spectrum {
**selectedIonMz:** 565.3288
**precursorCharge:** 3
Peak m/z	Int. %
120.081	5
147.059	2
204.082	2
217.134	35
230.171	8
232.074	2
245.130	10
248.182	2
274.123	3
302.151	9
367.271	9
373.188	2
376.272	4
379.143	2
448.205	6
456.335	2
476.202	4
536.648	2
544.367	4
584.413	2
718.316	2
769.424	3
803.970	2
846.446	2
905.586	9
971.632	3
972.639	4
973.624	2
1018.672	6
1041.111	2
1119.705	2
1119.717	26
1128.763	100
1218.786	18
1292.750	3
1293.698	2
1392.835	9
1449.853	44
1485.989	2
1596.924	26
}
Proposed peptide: PFGC[Propionamide]VTLGDK[TMT6plex]K[TMT6plex]
Estimated confidence: 0.99
Molecular formula: C71[13C]8H130N16[15N]2O20S
Error: +0.4 ppm
Intensity explained: 61%
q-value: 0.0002
Protein's organism: Mus musculus
Precursor neutral mass: 1692.965 Da
Residues whose order the peaks leave open: G8-D9
Marked peaks: imm F at 120.08, int(GC[Propionamide]-CO) at 204.08, a2 at 217.13, tag ion at 230.17, int(GC[Propionamide]) at 232.07, b2 at 245.13, int(C[Propionamide]V) at 274.12, b3 at 302.15, y2 2+ at 367.27, int(FGC[Propionamide]) at 379.14, a4 at 448.21, b4 at 476.20, y4 at 905.59, y5 at 1018.67, y6 at 1119.72, y7 at 1218.79, y8 at 1392.84, y9 at 1449.85, y10 at 1596.92

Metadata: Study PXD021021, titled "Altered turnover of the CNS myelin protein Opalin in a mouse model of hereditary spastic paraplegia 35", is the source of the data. The sample was sourced from Mus musculus. Sample conditions: material: brain myelin; mixed conditions: wild type and FA2H knockout at 6, 13 and 17 months. The digest was prepared with trypsin. MS used: LTQ Orbitrap Velos. The software merged each recognised isotope cluster into one peak at charge 1.